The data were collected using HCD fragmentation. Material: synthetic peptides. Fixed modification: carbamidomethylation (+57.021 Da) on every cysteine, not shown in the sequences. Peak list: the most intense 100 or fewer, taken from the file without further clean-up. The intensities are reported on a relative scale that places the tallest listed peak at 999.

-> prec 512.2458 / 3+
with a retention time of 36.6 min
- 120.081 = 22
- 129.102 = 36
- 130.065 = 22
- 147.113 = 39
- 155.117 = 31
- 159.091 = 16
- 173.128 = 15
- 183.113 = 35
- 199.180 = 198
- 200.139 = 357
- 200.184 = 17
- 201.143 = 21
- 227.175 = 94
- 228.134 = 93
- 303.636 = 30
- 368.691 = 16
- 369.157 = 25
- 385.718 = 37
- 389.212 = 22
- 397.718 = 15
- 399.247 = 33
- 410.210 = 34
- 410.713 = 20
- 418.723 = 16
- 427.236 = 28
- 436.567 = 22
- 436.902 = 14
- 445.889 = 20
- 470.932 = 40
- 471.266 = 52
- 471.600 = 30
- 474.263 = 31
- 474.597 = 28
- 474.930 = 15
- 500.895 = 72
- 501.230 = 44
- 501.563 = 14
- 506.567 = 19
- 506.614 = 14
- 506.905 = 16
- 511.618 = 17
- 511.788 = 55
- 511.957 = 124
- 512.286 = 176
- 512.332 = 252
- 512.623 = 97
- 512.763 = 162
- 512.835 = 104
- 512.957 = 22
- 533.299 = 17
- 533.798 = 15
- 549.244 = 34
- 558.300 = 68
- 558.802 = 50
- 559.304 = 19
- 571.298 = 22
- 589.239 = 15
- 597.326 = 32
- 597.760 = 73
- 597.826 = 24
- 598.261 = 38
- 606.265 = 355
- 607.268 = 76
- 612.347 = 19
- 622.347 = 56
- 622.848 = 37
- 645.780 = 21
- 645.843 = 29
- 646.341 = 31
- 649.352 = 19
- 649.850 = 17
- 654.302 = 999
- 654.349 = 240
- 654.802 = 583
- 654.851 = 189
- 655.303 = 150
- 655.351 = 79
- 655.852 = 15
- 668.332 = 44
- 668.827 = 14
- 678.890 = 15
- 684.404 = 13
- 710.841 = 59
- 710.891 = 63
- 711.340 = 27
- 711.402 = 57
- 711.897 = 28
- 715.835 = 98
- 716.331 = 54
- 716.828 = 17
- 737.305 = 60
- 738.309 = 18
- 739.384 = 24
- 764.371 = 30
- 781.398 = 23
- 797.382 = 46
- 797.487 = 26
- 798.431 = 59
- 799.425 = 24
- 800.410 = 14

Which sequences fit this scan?
NILRDWMGCNQK [confident]

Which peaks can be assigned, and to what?
y(1)-H2O 129.102 | y(1) 147.113 | Imm-W 159.091 | internal IL-CO 199.180 | a(2) 200.139 | internal IL-CO isotope 200.184 | a(2) isotope 201.143 | internal IL 227.175 | b(2) 228.134 | y(5)²⁺ 303.636 | y(6)²⁺ 369.157 | y(3) 389.212 | precursor-NH3³⁺ 506.567 | precursor-NH3³⁺ isotope 506.905 | y(4) 549.244 | internal LRDW 571.298 | y(5)-NH3 589.239 | y(9)²⁺ 597.760 | y(9)²⁺ isotope 598.261 | y(5) 606.265 | y(5) isotope 607.268 | b(5) 612.347 | y(10)²⁺ 654.302 | y(10)²⁺ isotope 654.802 | y(10)²⁺ 2nd isotope 655.303 | y(11)²⁺ 710.841 | y(11)²⁺ isotope 711.340 | y(6) 737.305 | y(6) isotope 738.309 | b(6)-NH3 781.398 | b(6) 798.431

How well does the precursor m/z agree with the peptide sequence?
The theoretical value, m/z 512.2466, yields a relative error of -1.6 ppm.

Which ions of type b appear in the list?
b2, b5 and b6.